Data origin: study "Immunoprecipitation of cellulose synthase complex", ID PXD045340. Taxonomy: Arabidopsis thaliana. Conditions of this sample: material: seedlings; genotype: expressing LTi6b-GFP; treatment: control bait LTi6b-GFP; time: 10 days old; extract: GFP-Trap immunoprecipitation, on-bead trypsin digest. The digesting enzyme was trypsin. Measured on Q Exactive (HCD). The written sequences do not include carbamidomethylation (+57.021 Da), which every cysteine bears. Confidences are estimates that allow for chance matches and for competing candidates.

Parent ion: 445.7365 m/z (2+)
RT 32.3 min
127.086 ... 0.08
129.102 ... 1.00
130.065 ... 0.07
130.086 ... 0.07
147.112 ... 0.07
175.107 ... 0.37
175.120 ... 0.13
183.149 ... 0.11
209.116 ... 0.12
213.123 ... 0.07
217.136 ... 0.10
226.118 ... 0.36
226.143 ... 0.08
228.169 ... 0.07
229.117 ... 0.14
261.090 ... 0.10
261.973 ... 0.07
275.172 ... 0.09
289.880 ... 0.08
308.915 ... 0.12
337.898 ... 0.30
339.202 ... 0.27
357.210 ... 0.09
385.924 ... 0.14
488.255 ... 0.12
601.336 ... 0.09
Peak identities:
| m/z | ion |
|---|---|
| 175.11 | y2 |
| 228.17 | b2 |
| 357.21 | b3 |
| 488.26 | b4 |
| 601.34 | b5 |
| 339.20 | b3-H2O |
Putative peptide: KVEMLDGV - 99%
Modified residues: none
Monoisotopic mass: 889.4579 Da
Precursor mass error: +0.6 ppm
Share of listed intensity explained: 23%
Bonds covered: 5 of 7
Neutral mass: 889.458 Da
Termini: one end was not made by the enzyme